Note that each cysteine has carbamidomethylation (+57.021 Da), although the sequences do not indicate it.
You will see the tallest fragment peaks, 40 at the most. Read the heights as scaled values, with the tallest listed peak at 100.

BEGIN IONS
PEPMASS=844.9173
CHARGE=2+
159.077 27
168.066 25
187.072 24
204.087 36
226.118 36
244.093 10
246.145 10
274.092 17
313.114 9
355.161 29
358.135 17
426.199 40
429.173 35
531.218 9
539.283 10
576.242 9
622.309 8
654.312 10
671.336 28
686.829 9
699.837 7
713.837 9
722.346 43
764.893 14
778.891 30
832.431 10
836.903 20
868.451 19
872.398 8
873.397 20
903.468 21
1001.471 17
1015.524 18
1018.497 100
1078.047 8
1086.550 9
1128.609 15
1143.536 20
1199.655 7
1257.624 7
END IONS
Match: DAGNAFKKADPQEAIN (almost certain, 99%)
Calculated monoisotopic mass: 1687.8166 Da
Mass error: +2.1 ppm
Matched intensity: 67%
Backbone bonds with an ion: 12 of 15
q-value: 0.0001
Species: Mus musculus
Peak annotations: y2 246.145; y6 671.336; b2 187.072; b3 244.093; b4 358.135; b5 429.173; b6 576.242; b8 832.431; b9 903.468; b10 1018.497; b12 2+ 622.309; b13 2+ 686.829; b14 2+ 722.346; b15 2+ 778.891; y6-NH3 654.312; b10-NH3 1001.471; b14-NH3 2+ 713.837; a2 159.077; int. PQ 226.118; int. PQE 355.161; int. PQEA 426.199; int. PQEAI 539.283

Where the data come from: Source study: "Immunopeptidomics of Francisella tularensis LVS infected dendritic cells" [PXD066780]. Keep in mind that nobody digested this sample with a protease before measuring it. Instrument of acquisition: Q Exactive.